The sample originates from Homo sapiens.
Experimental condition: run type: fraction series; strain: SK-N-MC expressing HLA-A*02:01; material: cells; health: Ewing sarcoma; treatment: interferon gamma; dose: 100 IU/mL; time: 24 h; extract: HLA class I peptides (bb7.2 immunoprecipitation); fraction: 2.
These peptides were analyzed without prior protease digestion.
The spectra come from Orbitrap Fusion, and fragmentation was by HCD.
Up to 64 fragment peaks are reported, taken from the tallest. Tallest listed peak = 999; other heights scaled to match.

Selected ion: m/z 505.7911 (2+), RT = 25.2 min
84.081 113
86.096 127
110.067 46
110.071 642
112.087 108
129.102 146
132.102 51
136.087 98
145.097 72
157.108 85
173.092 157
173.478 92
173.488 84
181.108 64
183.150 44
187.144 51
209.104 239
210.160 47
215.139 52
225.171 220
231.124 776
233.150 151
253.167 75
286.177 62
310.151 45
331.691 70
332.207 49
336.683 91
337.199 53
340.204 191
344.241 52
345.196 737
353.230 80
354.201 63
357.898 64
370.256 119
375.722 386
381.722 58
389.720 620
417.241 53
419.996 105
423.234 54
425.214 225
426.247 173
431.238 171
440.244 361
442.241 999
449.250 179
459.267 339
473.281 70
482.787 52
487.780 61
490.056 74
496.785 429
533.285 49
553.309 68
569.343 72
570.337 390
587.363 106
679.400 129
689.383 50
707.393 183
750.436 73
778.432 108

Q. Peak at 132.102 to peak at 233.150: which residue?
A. The interval measures 101.048 and matches threonine (T), residue mass 101.048.

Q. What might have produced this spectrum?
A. RLGDKHATL [99%]

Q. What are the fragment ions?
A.
  84.081 imm. K-NH3
  86.096 imm. L/I
  110.071 imm. H
  112.087 imm. R-NH3
  132.102 y1
  145.097 internal-AT-CO
  173.092 internal-AT
  181.108 internal-HA-CO
  209.104 internal-HA
  215.139 y2-H2O
  233.150 y2
  253.167 b2-NH3
  286.177 y3-H2O
  310.151 internal-HAT
  337.199 internal-KHA
  345.196 b6-H2O++
  354.201 b6++
  389.720 b7++
  423.234 y4-H2O
  425.214 b4-NH3
  431.238 b8-H2O++
  440.244 b8++
  442.241 b4
  496.785 parent-H2O++
  553.309 b5-NH3
  569.343 y5
  570.337 b5
  679.400 a6
  689.383 b6-H2O
  707.393 b6
  750.436 a7
  778.432 b7

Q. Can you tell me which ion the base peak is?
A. The ion at m/z 442.241 is b4, corresponding to the first 4 residues (RLGD), charge 1+.

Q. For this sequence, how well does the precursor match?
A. The calculated value is m/z 505.7907, and the resulting error is +0.8 ppm.

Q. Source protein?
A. Transcription intermediary factor 1-beta (TRIM28, Q13263), residues 262 to 270.